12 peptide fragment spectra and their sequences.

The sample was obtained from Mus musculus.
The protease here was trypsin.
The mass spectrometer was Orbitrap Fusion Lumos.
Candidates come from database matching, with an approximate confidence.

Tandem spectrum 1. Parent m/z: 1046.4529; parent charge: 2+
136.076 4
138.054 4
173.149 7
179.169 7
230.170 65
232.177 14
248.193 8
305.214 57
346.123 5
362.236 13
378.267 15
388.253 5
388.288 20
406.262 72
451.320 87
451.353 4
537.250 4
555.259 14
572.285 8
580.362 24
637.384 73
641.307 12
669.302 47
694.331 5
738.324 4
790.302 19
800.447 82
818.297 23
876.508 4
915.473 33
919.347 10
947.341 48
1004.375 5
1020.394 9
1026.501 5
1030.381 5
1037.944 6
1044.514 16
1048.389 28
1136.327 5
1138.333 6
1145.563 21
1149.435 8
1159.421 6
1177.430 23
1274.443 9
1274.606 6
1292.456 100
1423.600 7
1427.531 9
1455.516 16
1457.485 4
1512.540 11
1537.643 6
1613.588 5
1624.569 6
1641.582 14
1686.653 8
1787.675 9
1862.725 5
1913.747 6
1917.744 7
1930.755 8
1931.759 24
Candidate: [+304.2071]-TC[+45.9877]NC[+45.9877]ETEDYGEK[+304.2071], good, 90%
Precursor neutral mass: 2090.891 Da
Fragment assignments:
136.076 4 imm Y
138.054 4 n/a
173.149 7 n/a
179.169 7 n/a
230.170 65 n/a
232.177 14 n/a
248.193 8 n/a
305.214 57 whole tag
346.123 5 internal-TED
362.236 13 n/a
378.267 15 a1
388.253 5 n/a
388.288 20 n/a
406.262 72 b1
451.320 87 y1
451.353 4 n/a
537.250 4 b2-18
555.259 14 b2
572.285 8 n/a
580.362 24 y2
637.384 73 y3
641.307 12 a3
669.302 47 b3
694.331 5 n/a
738.324 4 n/a
790.302 19 a4
800.447 82 y4
818.297 23 b4
876.508 4 n/a
915.473 33 y5
919.347 10 a5
947.341 48 b5
1004.375 5 n/a
1020.394 9 a6
1026.501 5 y6-18
1030.381 5 b6-18
1037.944 6 parent-17^2
1044.514 16 y6
1048.389 28 b6
1136.327 5 n/a
1138.333 6 n/a
1145.563 21 y7
1149.435 8 a7
1159.421 6 b7-18
1177.430 23 b7
1274.443 9 b8-18
1274.606 6 y8
1292.456 100 b8
1423.600 7 y9
1427.531 9 a9
1455.516 16 b9
1457.485 4 n/a
1512.540 11 b10
1537.643 6 y10
1613.588 5 a11
1624.569 6 b11-17
1641.582 14 b11
1686.653 8 y11
1787.675 9 n/a
1862.725 5 n/a
1913.747 6 n/a
1917.744 7 n/a
1930.755 8 n/a
1931.759 24 n/a

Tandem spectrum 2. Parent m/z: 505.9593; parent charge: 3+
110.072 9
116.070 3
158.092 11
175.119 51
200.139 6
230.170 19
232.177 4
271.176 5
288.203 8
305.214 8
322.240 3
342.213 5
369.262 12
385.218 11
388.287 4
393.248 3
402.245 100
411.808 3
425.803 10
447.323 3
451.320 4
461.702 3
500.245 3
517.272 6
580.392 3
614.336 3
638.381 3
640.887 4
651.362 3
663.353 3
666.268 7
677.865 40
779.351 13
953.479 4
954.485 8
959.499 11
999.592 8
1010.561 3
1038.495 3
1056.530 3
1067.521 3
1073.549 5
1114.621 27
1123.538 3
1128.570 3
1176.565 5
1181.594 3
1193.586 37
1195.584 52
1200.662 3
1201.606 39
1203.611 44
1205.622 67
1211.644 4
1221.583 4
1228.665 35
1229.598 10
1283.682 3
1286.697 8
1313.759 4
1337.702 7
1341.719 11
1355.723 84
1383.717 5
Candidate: [+304.2071]-K[+304.2071]LC[+45.9877]DNLR, good, 90%
Precursor neutral mass: 1514.856 Da
Fragment assignments:
110.072 9 n/a
116.070 3 n/a
158.092 11 y1-17
175.119 51 y1
200.139 6 n/a
230.170 19 n/a
232.177 4 n/a
271.176 5 y2-17
288.203 8 y2
305.214 8 whole tag
322.240 3 n/a
342.213 5 n/a
369.262 12 b1^2
385.218 11 y3-17
388.287 4 n/a
393.248 3 n/a
402.245 100 y3
411.808 3 n/a
425.803 10 b2^2
447.323 3 n/a
451.320 4 n/a
461.702 3 n/a
500.245 3 y4-17
517.272 6 y4
580.392 3 n/a
614.336 3 n/a
638.381 3 n/a
640.887 4 n/a
651.362 3 n/a
663.353 3 n/a
666.268 7 y5
677.865 40 n/a
779.351 13 y6
953.479 4 n/a
954.485 8 n/a
959.499 11 n/a
999.592 8 b3
1010.561 3 n/a
1038.495 3 n/a
1056.530 3 n/a
1067.521 3 n/a
1073.549 5 n/a
1114.621 27 b4
1123.538 3 n/a
1128.570 3 n/a
1176.565 5 n/a
1181.594 3 n/a
1193.586 37 n/a
1195.584 52 n/a
1200.662 3 a5
1201.606 39 n/a
1203.611 44 n/a
1205.622 67 n/a
1211.644 4 b5-17
1221.583 4 n/a
1228.665 35 b5
1229.598 10 n/a
1283.682 3 n/a
1286.697 8 n/a
1313.759 4 n/a
1337.702 7 n/a
1341.719 11 n/a
1355.723 84 n/a
1383.717 5 n/a

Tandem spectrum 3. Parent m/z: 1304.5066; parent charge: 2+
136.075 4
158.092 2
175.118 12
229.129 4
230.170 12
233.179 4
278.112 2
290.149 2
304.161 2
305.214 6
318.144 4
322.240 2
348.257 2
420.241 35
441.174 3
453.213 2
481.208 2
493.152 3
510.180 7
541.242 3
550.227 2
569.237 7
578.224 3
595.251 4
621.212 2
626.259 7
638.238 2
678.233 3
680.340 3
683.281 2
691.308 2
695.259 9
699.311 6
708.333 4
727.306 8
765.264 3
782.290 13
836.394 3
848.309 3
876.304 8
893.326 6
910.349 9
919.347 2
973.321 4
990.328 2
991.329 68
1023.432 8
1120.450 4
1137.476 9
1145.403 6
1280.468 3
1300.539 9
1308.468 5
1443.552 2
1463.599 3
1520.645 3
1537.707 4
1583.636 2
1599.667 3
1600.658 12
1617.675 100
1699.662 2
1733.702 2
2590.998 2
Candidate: [+304.2071]-DC[+45.9877]GTC[+45.9877]DPGYYNLQSGQGC[+45.9877]ER, good, 90%
Precursor neutral mass: 2606.999 Da
Fragment assignments:
136.075 4 imm Y
158.092 2 y1-17
175.118 12 y1
229.129 4 n/a
230.170 12 n/a
233.179 4 n/a
278.112 2 internal-YN
290.149 2 n/a
304.161 2 y2
305.214 6 whole tag
318.144 4 internal-PGY
322.240 2 n/a
348.257 2 n/a
420.241 35 b1
441.174 3 internal-YYN
453.213 2 n/a
481.208 2 internal-PGYY
493.152 3 y4-17
510.180 7 y4
541.242 3 a2
550.227 2 n/a
569.237 7 b2
578.224 3 n/a
595.251 4 internal-PGYYN
621.212 2 y5-17
626.259 7 b3
638.238 2 y5
678.233 3 y6-17
680.340 3 n/a
683.281 2 n/a
691.308 2 n/a
695.259 9 y6
699.311 6 a4
708.333 4 internal-PGYYNL
727.306 8 b4
765.264 3 y7-17
782.290 13 y7
836.394 3 n/a
848.309 3 a5
876.304 8 b5
893.326 6 y8-17
910.349 9 y8
919.347 2 n/a
973.321 4 b6-18
990.328 2 n/a
991.329 68 b6
1023.432 8 y9
1120.450 4 y10-17
1137.476 9 y10
1145.403 6 b8
1280.468 3 a9
1300.539 9 y11
1308.468 5 b9
1443.552 2 n/a
1463.599 3 y12
1520.645 3 n/a
1537.707 4 n/a
1583.636 2 n/a
1599.667 3 y14-18
1600.658 12 y14-17
1617.675 100 y14
1699.662 2 n/a
1733.702 2 n/a
2590.998 2 n/a

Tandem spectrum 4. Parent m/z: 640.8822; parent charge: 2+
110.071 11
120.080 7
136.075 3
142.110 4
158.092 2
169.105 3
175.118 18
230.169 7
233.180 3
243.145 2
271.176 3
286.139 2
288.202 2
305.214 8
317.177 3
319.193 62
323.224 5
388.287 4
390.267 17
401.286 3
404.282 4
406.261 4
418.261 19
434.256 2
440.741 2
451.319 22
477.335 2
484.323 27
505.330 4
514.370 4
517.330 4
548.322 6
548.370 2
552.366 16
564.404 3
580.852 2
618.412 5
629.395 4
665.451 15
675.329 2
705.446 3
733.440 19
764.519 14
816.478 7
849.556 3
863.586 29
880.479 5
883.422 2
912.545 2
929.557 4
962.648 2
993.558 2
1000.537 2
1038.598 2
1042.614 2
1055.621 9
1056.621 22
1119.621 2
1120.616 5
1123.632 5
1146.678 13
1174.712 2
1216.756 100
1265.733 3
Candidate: (tmtpro)-TVLDM(ox)LIR, good, 90%
Precursor mass error: +0.3 ppm; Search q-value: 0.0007; Precursor neutral mass: 1279.750 Da
Fragment assignments:
110.071 11 n/a
120.080 7 n/a
136.075 3 n/a
142.110 4 n/a
158.092 2 y1-17
169.105 3 n/a
175.118 18 y1
230.169 7 n/a
233.180 3 n/a
243.145 2 n/a
271.176 3 y2-17
286.139 2 n/a
288.202 2 y2
305.214 8 whole tag
317.177 3 n/a
319.193 62 n/a
323.224 5 n/a
388.287 4 n/a
390.267 17 n/a
401.286 3 y3
404.282 4 n/a
406.261 4 b1
418.261 19 n/a
434.256 2 n/a
440.741 2 n/a
451.319 22 n/a
477.335 2 a2
484.323 27 y4-64
505.330 4 b2
514.370 4 n/a
517.330 4 n/a
548.322 6 y4
548.370 2 n/a
552.366 16 n/a
564.404 3 n/a
580.852 2 n/a
618.412 5 b3
629.395 4 n/a
665.451 15 n/a
675.329 2 n/a
705.446 3 a4
733.440 19 b4
764.519 14 n/a
816.478 7 b5-64
849.556 3 n/a
863.586 29 n/a
880.479 5 b5
883.422 2 n/a
912.545 2 n/a
929.557 4 b6-64
962.648 2 n/a
993.558 2 b6
1000.537 2 n/a
1038.598 2 n/a
1042.614 2 n/a
1055.621 9 n/a
1056.621 22 n/a
1119.621 2 n/a
1120.616 5 n/a
1123.632 5 n/a
1146.678 13 n/a
1174.712 2 n/a
1216.756 100 n/a
1265.733 3 n/a

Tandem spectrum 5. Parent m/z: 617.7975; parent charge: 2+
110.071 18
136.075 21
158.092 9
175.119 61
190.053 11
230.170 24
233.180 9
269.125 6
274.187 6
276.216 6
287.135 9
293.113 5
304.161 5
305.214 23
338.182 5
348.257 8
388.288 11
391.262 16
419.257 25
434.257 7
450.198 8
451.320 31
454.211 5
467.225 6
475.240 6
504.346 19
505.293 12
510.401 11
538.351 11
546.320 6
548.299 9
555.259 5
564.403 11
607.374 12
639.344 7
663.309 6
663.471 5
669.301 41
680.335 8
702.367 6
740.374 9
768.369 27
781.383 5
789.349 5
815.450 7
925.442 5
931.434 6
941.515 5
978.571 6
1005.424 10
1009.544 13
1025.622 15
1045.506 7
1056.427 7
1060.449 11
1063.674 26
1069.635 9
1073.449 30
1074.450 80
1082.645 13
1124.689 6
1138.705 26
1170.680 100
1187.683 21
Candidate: [+304.2071]-C[+45.9877]TNVYER, good, 90%
Precursor neutral mass: 1233.580 Da
Fragment assignments:
110.071 18 n/a
136.075 21 imm Y
158.092 9 y1-17
175.119 61 y1
190.053 11 n/a
230.170 24 n/a
233.180 9 n/a
269.125 6 n/a
274.187 6 n/a
276.216 6 n/a
287.135 9 y2-17
293.113 5 n/a
304.161 5 y2
305.214 23 whole tag
338.182 5 n/a
348.257 8 n/a
388.288 11 n/a
391.262 16 n/a
419.257 25 n/a
434.257 7 n/a
450.198 8 y3-17
451.320 31 n/a
454.211 5 b1
467.225 6 y3
475.240 6 n/a
504.346 19 n/a
505.293 12 n/a
510.401 11 n/a
538.351 11 n/a
546.320 6 n/a
548.299 9 n/a
555.259 5 b2
564.403 11 n/a
607.374 12 n/a
639.344 7 n/a
663.309 6 y5-17
663.471 5 n/a
669.301 41 b3
680.335 8 y5
702.367 6 n/a
740.374 9 a4
768.369 27 b4
781.383 5 y6
789.349 5 n/a
815.450 7 n/a
925.442 5 n/a
931.434 6 b5
941.515 5 n/a
978.571 6 n/a
1005.424 10 n/a
1009.544 13 n/a
1025.622 15 n/a
1045.506 7 n/a
1056.427 7 n/a
1060.449 11 n/a
1063.674 26 n/a
1069.635 9 n/a
1073.449 30 n/a
1074.450 80 n/a
1082.645 13 n/a
1124.689 6 n/a
1138.705 26 n/a
1170.680 100 n/a
1187.683 21 n/a

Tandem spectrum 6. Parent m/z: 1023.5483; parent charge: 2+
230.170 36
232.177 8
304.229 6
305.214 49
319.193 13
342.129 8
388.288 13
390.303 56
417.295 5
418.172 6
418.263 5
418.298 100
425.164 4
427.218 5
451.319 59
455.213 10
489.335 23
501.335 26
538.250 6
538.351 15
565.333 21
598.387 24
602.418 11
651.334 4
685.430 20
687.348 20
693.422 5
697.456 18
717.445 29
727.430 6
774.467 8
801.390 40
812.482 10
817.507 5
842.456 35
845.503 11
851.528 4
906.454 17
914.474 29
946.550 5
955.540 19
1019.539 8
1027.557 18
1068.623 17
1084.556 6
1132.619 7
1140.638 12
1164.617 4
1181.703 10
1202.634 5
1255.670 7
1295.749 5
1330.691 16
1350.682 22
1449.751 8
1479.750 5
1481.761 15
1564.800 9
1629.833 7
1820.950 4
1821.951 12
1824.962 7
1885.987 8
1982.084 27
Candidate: [+304.2071]-IM[+15.9949]PEDIIINC[+45.9877]SK[+304.2071], good, 90%
Precursor neutral mass: 2045.082 Da
Fragment assignments:
230.170 36 n/a
232.177 8 n/a
304.229 6 n/a
305.214 49 whole tag
319.193 13 n/a
342.129 8 internal-PED
388.288 13 n/a
390.303 56 a1
417.295 5 n/a
418.172 6 n/a
418.263 5 n/a
418.298 100 b1
425.164 4 n/a
427.218 5 n/a
451.319 59 y1
455.213 10 internal-PEDI
489.335 23 n/a
501.335 26 b2-64
538.250 6 n/a
538.351 15 y2
565.333 21 b2
598.387 24 b3-64
602.418 11 n/a
651.334 4 n/a
685.430 20 n/a
687.348 20 y3
693.422 5 n/a
697.456 18 n/a
717.445 29 n/a
727.430 6 b4-64
774.467 8 n/a
801.390 40 y4
812.482 10 n/a
817.507 5 n/a
842.456 35 b5-64
845.503 11 n/a
851.528 4 n/a
906.454 17 b5
914.474 29 y5
946.550 5 n/a
955.540 19 b6-64
1019.539 8 b6
1027.557 18 y6
1068.623 17 b7-64
1084.556 6 n/a
1132.619 7 b7
1140.638 12 y7
1164.617 4 n/a
1181.703 10 b8-64
1202.634 5 n/a
1255.670 7 y8
1295.749 5 b9-64
1330.691 16 n/a
1350.682 22 n/a
1449.751 8 n/a
1479.750 5 n/a
1481.761 15 y10
1564.800 9 y11-64
1629.833 7 n/a
1820.950 4 n/a
1821.951 12 n/a
1824.962 7 n/a
1885.987 8 n/a
1982.084 27 n/a

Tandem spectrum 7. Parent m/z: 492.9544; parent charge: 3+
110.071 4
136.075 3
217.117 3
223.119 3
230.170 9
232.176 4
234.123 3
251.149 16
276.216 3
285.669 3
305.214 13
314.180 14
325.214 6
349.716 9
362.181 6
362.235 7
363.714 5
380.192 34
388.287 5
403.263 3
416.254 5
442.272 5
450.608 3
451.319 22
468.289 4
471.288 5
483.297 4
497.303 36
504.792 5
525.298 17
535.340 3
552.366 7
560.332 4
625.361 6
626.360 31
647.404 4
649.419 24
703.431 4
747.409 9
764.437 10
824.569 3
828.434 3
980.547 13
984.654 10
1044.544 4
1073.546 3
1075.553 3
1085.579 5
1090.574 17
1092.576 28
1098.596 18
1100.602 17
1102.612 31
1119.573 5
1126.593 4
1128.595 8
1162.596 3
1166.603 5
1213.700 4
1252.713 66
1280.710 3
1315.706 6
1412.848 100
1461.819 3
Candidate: (tmtpro)-GYM(ox)RPTK(tmtpro), firm, 99%
Precursor mass error: -0.1 ppm; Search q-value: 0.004; Precursor neutral mass: 1475.841 Da
Fragment assignments:
110.071 4 n/a
136.075 3 imm Y
217.117 3 n/a
223.119 3 n/a
230.170 9 n/a
232.176 4 n/a
234.123 3 n/a
251.149 16 n/a
276.216 3 n/a
285.669 3 n/a
305.214 13 whole tag
314.180 14 n/a
325.214 6 y3^2
349.716 9 n/a
362.181 6 n/a
362.235 7 b1
363.714 5 n/a
380.192 34 n/a
388.287 5 n/a
403.263 3 y4^2
416.254 5 n/a
442.272 5 n/a
450.608 3 n/a
451.319 22 y1
468.289 4 n/a
471.288 5 n/a
483.297 4 n/a
497.303 36 a2
504.792 5 n/a
525.298 17 b2
535.340 3 y2-17
552.366 7 y2
560.332 4 n/a
625.361 6 n/a
626.360 31 n/a
647.404 4 n/a
649.419 24 y3
703.431 4 n/a
747.409 9 n/a
764.437 10 b4-64
824.569 3 n/a
828.434 3 b4
980.547 13 n/a
984.654 10 n/a
1044.544 4 n/a
1073.546 3 n/a
1075.553 3 n/a
1085.579 5 n/a
1090.574 17 n/a
1092.576 28 n/a
1098.596 18 y6-17
1100.602 17 n/a
1102.612 31 n/a
1119.573 5 n/a
1126.593 4 n/a
1128.595 8 n/a
1162.596 3 n/a
1166.603 5 n/a
1213.700 4 n/a
1252.713 66 n/a
1280.710 3 n/a
1315.706 6 n/a
1412.848 100 n/a
1461.819 3 n/a

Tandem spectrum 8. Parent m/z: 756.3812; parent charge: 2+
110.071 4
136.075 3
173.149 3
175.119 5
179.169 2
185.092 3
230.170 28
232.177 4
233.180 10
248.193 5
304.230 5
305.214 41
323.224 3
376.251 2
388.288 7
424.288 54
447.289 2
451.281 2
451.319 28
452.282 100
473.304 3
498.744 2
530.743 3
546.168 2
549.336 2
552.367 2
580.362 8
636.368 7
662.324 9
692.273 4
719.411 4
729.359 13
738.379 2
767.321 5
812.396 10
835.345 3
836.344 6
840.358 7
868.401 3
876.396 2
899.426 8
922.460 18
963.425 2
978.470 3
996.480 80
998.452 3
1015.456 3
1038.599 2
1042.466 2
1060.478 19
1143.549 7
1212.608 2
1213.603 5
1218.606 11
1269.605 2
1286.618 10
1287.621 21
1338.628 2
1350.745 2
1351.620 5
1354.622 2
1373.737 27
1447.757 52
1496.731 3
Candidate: [+304.2071]-FPSM[+15.9949]C[+45.9877]EK[+304.2071], good, 90%
Precursor neutral mass: 1510.748 Da
Fragment assignments:
110.071 4 n/a
136.075 3 n/a
173.149 3 n/a
175.119 5 n/a
179.169 2 n/a
185.092 3 n/a
230.170 28 n/a
232.177 4 n/a
233.180 10 n/a
248.193 5 n/a
304.230 5 n/a
305.214 41 whole tag
323.224 3 n/a
376.251 2 n/a
388.288 7 n/a
424.288 54 a1
447.289 2 n/a
451.281 2 n/a
451.319 28 y1
452.282 100 b1
473.304 3 n/a
498.744 2 y6-64^2
530.743 3 y6^2
546.168 2 n/a
549.336 2 b2
552.367 2 n/a
580.362 8 y2
636.368 7 b3
662.324 9 n/a
692.273 4 n/a
719.411 4 n/a
729.359 13 y3
738.379 2 n/a
767.321 5 n/a
812.396 10 y4-64
835.345 3 n/a
836.344 6 n/a
840.358 7 n/a
868.401 3 b5-64
876.396 2 y4
899.426 8 y5-64
922.460 18 n/a
963.425 2 y5
978.470 3 n/a
996.480 80 y6-64
998.452 3 n/a
1015.456 3 n/a
1038.599 2 n/a
1042.466 2 y6-18
1060.478 19 y6
1143.549 7 n/a
1212.608 2 n/a
1213.603 5 n/a
1218.606 11 n/a
1269.605 2 n/a
1286.618 10 n/a
1287.621 21 n/a
1338.628 2 n/a
1350.745 2 n/a
1351.620 5 n/a
1354.622 2 n/a
1373.737 27 n/a
1447.757 52 n/a
1496.731 3 n/a

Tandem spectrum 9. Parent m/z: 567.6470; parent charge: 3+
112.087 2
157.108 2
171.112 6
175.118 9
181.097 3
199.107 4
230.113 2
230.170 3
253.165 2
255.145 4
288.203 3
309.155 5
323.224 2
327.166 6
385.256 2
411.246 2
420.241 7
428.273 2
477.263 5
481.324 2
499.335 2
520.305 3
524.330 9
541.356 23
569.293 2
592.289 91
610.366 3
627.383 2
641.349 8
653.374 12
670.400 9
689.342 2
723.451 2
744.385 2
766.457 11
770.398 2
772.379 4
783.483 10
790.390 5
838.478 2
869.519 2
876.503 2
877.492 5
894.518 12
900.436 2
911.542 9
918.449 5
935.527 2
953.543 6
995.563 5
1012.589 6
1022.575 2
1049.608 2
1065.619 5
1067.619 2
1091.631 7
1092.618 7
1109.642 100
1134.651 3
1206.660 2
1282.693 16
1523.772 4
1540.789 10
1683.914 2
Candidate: (tmtpro)-DGDPTQIELRPR, firm, 99%
Precursor mass error: +0.8 ppm; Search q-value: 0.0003; Precursor neutral mass: 1699.919 Da
Fragment assignments:
112.087 2 imm R-17
157.108 2 y1-18
171.112 6 internal-PT-28
175.118 9 y1
181.097 3 internal-PT-18
199.107 4 internal-PT
230.113 2 internal-TQ
230.170 3 n/a
253.165 2 n/a
255.145 4 y2-17
288.203 3 n/a
309.155 5 internal-PTQ-18
323.224 2 n/a
327.166 6 internal-PTQ
385.256 2 n/a
411.246 2 y3-17
420.241 7 b1
428.273 2 y3
477.263 5 b2
481.324 2 n/a
499.335 2 n/a
520.305 3 n/a
524.330 9 y4-17
541.356 23 y4
569.293 2 internal-PTQIE
592.289 91 b3
610.366 3 n/a
627.383 2 n/a
641.349 8 y11^2
653.374 12 y5-17
670.400 9 y5
689.342 2 b4
723.451 2 n/a
744.385 2 n/a
766.457 11 y6-17
770.398 2 n/a
772.379 4 b5-18
783.483 10 y6
790.390 5 b5
838.478 2 n/a
869.519 2 n/a
876.503 2 n/a
877.492 5 n/a
894.518 12 y7-17
900.436 2 b6-18
911.542 9 y7
918.449 5 b6
935.527 2 n/a
953.543 6 n/a
995.563 5 y8-17
1012.589 6 y8
1022.575 2 n/a
1049.608 2 n/a
1065.619 5 n/a
1067.619 2 n/a
1091.631 7 y9-18
1092.618 7 y9-17
1109.642 100 y9
1134.651 3 n/a
1206.660 2 y10-18
1282.693 16 n/a
1523.772 4 n/a
1540.789 10 n/a
1683.914 2 n/a

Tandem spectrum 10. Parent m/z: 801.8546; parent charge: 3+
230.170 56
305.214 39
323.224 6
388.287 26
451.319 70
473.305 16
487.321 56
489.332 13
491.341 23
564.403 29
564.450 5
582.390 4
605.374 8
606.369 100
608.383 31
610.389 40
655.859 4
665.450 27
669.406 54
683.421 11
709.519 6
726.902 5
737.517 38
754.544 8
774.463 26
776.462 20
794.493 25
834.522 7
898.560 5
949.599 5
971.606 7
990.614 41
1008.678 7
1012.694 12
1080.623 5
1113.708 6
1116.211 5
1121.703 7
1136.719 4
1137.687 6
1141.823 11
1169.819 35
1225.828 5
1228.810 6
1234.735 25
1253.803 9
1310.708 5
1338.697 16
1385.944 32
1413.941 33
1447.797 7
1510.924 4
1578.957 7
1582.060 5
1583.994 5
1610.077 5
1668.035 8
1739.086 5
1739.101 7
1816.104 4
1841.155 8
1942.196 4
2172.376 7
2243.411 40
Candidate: (tmtpro)-K(tmtpro)K(tmtpro)PFPVETLK(tmtpro), firm, 99%
Precursor mass error: +0.5 ppm; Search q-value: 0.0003; Precursor neutral mass: 2402.542 Da
Fragment assignments:
230.170 56 n/a
305.214 39 whole tag
323.224 6 n/a
388.287 26 n/a
451.319 70 y1
473.305 16 n/a
487.321 56 n/a
489.332 13 n/a
491.341 23 n/a
564.403 29 y2
564.450 5 n/a
582.390 4 n/a
605.374 8 n/a
606.369 100 n/a
608.383 31 n/a
610.389 40 n/a
655.859 4 n/a
665.450 27 y3
669.406 54 n/a
683.421 11 n/a
709.519 6 a1
726.902 5 n/a
737.517 38 b1
754.544 8 n/a
774.463 26 n/a
776.462 20 n/a
794.493 25 y4
834.522 7 n/a
898.560 5 n/a
949.599 5 n/a
971.606 7 n/a
990.614 41 y6
1008.678 7 n/a
1012.694 12 n/a
1080.623 5 n/a
1113.708 6 n/a
1116.211 5 n/a
1121.703 7 n/a
1136.719 4 n/a
1137.687 6 y7
1141.823 11 a2
1169.819 35 b2
1225.828 5 n/a
1228.810 6 n/a
1234.735 25 y8
1253.803 9 n/a
1310.708 5 n/a
1338.697 16 n/a
1385.944 32 a4
1413.941 33 b4
1447.797 7 n/a
1510.924 4 n/a
1578.957 7 n/a
1582.060 5 n/a
1583.994 5 n/a
1610.077 5 n/a
1668.035 8 n/a
1739.086 5 n/a
1739.101 7 b7
1816.104 4 n/a
1841.155 8 n/a
1942.196 4 n/a
2172.376 7 n/a
2243.411 40 n/a

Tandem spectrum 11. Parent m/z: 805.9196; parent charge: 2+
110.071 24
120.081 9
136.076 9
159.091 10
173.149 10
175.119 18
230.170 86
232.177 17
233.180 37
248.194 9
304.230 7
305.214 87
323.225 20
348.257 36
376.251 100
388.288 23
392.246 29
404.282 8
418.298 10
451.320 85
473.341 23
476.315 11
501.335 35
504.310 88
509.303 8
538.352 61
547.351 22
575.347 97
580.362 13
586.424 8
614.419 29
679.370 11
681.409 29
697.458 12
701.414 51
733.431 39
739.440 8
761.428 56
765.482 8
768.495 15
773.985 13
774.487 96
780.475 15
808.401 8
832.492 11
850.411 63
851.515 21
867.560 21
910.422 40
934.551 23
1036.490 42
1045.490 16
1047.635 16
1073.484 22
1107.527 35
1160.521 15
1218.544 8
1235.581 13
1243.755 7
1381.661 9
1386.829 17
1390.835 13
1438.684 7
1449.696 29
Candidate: [+304.2071]-AQAWC[+45.9877]YSK[+304.2071], good, 90%
Precursor neutral mass: 1609.825 Da
Fragment assignments:
110.071 24 n/a
120.081 9 n/a
136.076 9 imm Y
159.091 10 imm W
173.149 10 n/a
175.119 18 n/a
230.170 86 n/a
232.177 17 n/a
233.180 37 n/a
248.194 9 n/a
304.230 7 n/a
305.214 87 whole tag
323.225 20 n/a
348.257 36 a1
376.251 100 b1
388.288 23 n/a
392.246 29 n/a
404.282 8 n/a
418.298 10 n/a
451.320 85 y1
473.341 23 n/a
476.315 11 a2
501.335 35 n/a
504.310 88 b2
509.303 8 n/a
538.352 61 y2
547.351 22 a3
575.347 97 b3
580.362 13 n/a
586.424 8 n/a
614.419 29 n/a
679.370 11 n/a
681.409 29 n/a
697.458 12 n/a
701.414 51 y3
733.431 39 a4
739.440 8 n/a
761.428 56 b4
765.482 8 n/a
768.495 15 n/a
773.985 13 n/a
774.487 96 n/a
780.475 15 n/a
808.401 8 n/a
832.492 11 n/a
850.411 63 y4
851.515 21 n/a
867.560 21 n/a
910.422 40 b5
934.551 23 n/a
1036.490 42 y5
1045.490 16 a6
1047.635 16 n/a
1073.484 22 b6
1107.527 35 y6
1160.521 15 b7
1218.544 8 n/a
1235.581 13 y7
1243.755 7 n/a
1381.661 9 n/a
1386.829 17 n/a
1390.835 13 n/a
1438.684 7 n/a
1449.696 29 n/a

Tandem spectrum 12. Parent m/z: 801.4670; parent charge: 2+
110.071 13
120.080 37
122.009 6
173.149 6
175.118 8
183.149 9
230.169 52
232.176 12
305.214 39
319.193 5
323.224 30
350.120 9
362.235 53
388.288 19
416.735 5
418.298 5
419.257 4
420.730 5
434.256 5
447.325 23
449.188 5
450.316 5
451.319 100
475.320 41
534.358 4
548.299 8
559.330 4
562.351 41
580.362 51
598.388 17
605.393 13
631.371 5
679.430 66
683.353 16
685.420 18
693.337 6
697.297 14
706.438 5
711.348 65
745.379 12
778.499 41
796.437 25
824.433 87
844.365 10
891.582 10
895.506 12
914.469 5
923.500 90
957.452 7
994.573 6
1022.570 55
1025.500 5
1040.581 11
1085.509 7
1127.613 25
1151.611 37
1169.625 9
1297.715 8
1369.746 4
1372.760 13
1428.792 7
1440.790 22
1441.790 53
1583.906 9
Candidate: [+304.2071]-GISC[+45.9877]IVVEK[+304.2071], good, 90%
Precursor neutral mass: 1600.919 Da
Fragment assignments:
110.071 13 n/a
120.080 37 n/a
122.009 6 n/a
173.149 6 n/a
175.118 8 n/a
183.149 9 n/a
230.169 52 n/a
232.176 12 n/a
305.214 39 whole tag
319.193 5 n/a
323.224 30 n/a
350.120 9 internal-ISC[+45.9877]
362.235 53 b1
388.288 19 n/a
416.735 5 n/a
418.298 5 n/a
419.257 4 n/a
420.730 5 n/a
434.256 5 n/a
447.325 23 a2
449.188 5 internal-SC[+45.9877]IV
450.316 5 n/a
451.319 100 y1
475.320 41 b2
534.358 4 a3
548.299 8 n/a
559.330 4 n/a
562.351 41 b3
580.362 51 y2
598.388 17 n/a
605.393 13 n/a
631.371 5 n/a
679.430 66 y3
683.353 16 a4
685.420 18 n/a
693.337 6 b4-18
697.297 14 n/a
706.438 5 n/a
711.348 65 b4
745.379 12 n/a
778.499 41 y4
796.437 25 a5
824.433 87 b5
844.365 10 n/a
891.582 10 y5
895.506 12 a6
914.469 5 n/a
923.500 90 b6
957.452 7 n/a
994.573 6 a7
1022.570 55 b7
1025.500 5 n/a
1040.581 11 y6
1085.509 7 n/a
1127.613 25 y7
1151.611 37 b8
1169.625 9 n/a
1297.715 8 n/a
1369.746 4 n/a
1372.760 13 n/a
1428.792 7 n/a
1440.790 22 n/a
1441.790 53 n/a
1583.906 9 n/a